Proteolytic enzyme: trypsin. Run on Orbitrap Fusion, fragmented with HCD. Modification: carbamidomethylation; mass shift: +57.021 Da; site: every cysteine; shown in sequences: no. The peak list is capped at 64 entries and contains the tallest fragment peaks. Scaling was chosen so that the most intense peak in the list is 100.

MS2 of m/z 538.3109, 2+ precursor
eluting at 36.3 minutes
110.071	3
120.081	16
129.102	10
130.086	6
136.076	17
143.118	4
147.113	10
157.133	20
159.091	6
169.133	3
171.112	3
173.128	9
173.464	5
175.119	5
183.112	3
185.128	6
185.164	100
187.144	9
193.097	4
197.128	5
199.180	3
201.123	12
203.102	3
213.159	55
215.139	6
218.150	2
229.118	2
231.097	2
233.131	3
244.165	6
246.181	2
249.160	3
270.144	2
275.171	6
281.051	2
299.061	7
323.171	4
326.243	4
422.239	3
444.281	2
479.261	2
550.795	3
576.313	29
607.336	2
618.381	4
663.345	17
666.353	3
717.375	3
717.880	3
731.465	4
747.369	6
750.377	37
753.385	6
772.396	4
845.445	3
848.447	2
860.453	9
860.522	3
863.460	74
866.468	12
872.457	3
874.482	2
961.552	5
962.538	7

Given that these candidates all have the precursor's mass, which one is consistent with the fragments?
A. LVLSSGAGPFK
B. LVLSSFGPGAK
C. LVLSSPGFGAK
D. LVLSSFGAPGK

Option C, LVLSSPGFGAK.

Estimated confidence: high
Ion assignments: 185.164 a2, 863.460 y9, 213.159 b2, 750.377 y8, 576.313 y6, 663.345 y7, 120.081 immonium F, 201.123 y2-NH3, 147.113 y1, 129.102 y1-H2O, 962.538 y10, 130.086 y1-NH3, 275.171 y3, 323.171 y7-H2O++, 326.243 b3, 845.445 y9-H2O, 422.239 y4, 479.261 y5, 218.150 y2